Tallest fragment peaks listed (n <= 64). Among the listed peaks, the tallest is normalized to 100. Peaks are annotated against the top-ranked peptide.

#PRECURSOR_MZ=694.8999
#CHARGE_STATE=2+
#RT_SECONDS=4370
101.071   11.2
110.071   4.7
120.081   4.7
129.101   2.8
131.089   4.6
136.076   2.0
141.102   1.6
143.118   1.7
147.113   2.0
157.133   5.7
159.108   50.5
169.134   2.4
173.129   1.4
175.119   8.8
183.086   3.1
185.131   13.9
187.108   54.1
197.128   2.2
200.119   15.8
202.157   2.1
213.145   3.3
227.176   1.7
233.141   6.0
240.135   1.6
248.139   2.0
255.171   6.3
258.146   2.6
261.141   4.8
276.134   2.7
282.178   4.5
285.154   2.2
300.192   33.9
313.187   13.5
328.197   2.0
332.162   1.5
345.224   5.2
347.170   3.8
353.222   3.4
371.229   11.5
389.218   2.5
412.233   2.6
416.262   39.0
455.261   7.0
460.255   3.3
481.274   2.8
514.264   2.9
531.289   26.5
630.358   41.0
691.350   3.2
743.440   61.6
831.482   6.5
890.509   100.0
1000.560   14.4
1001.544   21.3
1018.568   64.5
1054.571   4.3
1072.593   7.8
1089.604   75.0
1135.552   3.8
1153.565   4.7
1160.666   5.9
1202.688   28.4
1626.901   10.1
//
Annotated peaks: [(101.071, "immonium Q"), (120.081, "immonium F"), (175.119, "y1"), (187.108, "b2"), (248.139, "int(QF-CO)"), (276.134, "int(QF)"), (282.178, "b3-H2O"), (300.192, "b3"), (313.187, "int(LAQ)"), (328.197, "y3-NH3"), (345.224, "y3"), (347.170, "int(AQF)"), (353.222, "b4-H2O"), (371.229, "b4"), (389.218, "int(QFL)"), (416.262, "y4"), (460.255, "int(LAQF)"), (481.274, "b5-H2O"), (514.264, "y5-NH3"), (531.289, "y5"), (630.358, "y6"), (743.440, "y7"), (890.509, "y8"), (1000.560, "y9-H2O"), (1001.544, "y9-NH3"), (1018.568, "y9"), (1089.604, "y10"), (1202.688, "y11")]
Proposed sequence: SVLAQFLVDAGIR
Confidence: confident
Modified residues: none
Elemental formula: C63H105N17O18
Calculated mass: 1387.7823 Da
Precursor error: +2.1 ppm
Explained intensity: 76%
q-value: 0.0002

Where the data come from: Proteins were cut into peptides with trypsin.